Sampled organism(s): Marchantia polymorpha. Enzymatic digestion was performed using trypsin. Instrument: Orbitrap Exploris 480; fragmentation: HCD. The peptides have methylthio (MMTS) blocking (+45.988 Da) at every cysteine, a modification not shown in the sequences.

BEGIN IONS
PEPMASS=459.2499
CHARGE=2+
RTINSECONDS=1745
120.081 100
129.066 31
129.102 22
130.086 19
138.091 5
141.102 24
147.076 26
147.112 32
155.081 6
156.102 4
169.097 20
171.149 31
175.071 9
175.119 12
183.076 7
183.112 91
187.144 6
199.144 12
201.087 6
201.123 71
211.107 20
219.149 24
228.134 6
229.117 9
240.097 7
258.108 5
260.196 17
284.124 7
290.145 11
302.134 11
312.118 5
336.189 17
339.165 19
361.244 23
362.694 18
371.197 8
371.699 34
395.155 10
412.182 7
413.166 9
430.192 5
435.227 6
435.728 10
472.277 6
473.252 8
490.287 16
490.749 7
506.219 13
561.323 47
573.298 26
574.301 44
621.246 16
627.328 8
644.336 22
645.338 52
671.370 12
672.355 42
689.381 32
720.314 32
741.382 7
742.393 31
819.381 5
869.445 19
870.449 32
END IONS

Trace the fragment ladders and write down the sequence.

The precursor has m/z 459.2499 and charge 2+, which gives a neutral mass of 916.485 Da.

The y series is read from the C-terminus and starts from water plus a proton (19.018):
y1 147.112: +128.094 = K
y2 260.196: +113.084 = L/I
y3 361.244: +101.048 = T
y4 490.287: +129.043 = E
y5 561.323: +71.036 = A
y6 689.381: +128.058 = Q
How far from the last y ion to MH+? 228.11 = a gap that could be D + L/I, or E + V, or M + P

So far the sequence reads {228.11}QAETLK, with masses in place of the unread parts. Leu and Ile weigh the same, so both are written L.

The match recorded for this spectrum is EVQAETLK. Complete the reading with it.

228.11 Da is EV, whose residues add up to 228.111.
The whole peptide comes to 916.487 Da, against 916.485 measured.

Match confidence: 99%
Fragment assignments: 147.11: y1, 260.20: y2, 361.24: y3, 490.29: y4, 561.32: y5, 689.38: y6, 229.12: b2, 129.10: y1-H2O, 130.09: y1-NH3, 472.28: y4-H2O, 671.37: y6-H2O, 672.36: y6-NH3, 336.19: y6-H2O²⁺, 211.11: b2-H2O, 339.17: b3-H2O, 201.12: a2, 284.12: internal AET-H2O, 302.13: internal AET, 430.19: internal QAET